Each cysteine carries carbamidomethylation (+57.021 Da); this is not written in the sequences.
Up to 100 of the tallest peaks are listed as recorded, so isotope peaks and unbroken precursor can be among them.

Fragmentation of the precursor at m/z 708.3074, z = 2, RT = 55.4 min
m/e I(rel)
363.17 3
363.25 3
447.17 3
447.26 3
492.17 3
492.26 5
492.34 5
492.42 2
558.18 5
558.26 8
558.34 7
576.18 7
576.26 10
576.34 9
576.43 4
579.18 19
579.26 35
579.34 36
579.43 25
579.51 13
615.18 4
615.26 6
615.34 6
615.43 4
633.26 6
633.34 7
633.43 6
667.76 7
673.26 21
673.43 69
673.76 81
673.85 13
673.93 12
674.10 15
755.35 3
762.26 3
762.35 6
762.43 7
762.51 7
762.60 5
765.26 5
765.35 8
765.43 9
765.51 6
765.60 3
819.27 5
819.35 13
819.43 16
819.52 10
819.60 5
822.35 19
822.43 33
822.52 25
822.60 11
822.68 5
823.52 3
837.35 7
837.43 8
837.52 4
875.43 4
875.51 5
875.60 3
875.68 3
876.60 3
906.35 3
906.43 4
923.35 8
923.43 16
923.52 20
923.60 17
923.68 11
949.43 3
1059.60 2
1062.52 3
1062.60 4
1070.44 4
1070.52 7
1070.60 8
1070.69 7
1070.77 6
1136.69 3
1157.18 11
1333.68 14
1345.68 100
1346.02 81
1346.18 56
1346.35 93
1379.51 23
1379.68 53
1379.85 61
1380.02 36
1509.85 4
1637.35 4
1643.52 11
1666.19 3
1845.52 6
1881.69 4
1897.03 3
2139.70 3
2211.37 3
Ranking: {"ESEFTGWSETSR": "90%"}
Molecular formula: C60H86N16O24 | Monoisotopic mass: 1414.6001 Da | Mass error: +0.1 ppm | Bonds covered: 7 of 11 | Source protein: Alanine--tRNA ligase (alaS, P61704) | Position in protein: 465-476
Peak labels:
579.34  y5
822.43  y7
923.52  y8
819.43  b7-H2O
576.26  b5-H2O
765.43  y6
837.43  b7
1070.60  y9
633.34  b6-H2O
492.26  y4
363.17  y3
1136.69  b10-H2O

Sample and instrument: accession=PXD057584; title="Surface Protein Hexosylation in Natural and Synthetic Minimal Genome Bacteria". Species listed for the study: Mycoplasmoides genitalium G37 and Mycoplasma mycoides subsp. capri str. GM12. Conditions of this sample: strain: JCVI-Syn3A; material: membrane-enriched cell fraction; genotype: synthetic minimal genome; medium: SP4 medium with 3 mg/mL maltose; time: stationary phase; extract: trypsin/Lys-C digest, C18 cleanup. Digestion: trypsin. Source instrument: LTQ Orbitrap Velos Pro. Fragment tolerance: 0.5 m/z.